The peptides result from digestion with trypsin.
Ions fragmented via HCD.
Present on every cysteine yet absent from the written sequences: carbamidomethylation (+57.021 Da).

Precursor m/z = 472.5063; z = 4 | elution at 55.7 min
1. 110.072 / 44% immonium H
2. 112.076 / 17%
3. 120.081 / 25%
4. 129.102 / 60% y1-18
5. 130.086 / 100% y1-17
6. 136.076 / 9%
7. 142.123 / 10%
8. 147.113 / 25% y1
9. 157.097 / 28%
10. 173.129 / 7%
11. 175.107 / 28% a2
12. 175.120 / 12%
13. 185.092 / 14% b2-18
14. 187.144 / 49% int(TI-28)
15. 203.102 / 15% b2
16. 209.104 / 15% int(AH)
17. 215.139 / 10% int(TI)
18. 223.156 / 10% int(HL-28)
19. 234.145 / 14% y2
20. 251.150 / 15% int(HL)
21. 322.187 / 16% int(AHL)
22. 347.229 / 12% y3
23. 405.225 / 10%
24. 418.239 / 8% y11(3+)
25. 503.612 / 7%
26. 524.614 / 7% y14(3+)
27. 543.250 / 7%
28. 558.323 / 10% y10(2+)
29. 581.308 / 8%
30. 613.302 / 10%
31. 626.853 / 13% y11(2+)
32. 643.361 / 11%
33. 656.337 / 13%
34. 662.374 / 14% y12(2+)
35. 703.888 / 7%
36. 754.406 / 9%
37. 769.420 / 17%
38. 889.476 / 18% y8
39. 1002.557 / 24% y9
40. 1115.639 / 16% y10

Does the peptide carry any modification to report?
Yes, it is modified: oxidation on M5.

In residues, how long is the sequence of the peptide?
17 residues.

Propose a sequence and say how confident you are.
- TTITM[Oxidation]AHLLAAREDLSK (confidence 99%)

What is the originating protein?
Protein FAM98B (FAM98B, Q52LJ0), residues 264 to 280.

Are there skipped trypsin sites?
Cleavage did not occur after R12; the total is 1.

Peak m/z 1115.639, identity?
It is y10 at m/z 1115.639: the last 10 residues (LLAAREDLSK), charge 1+.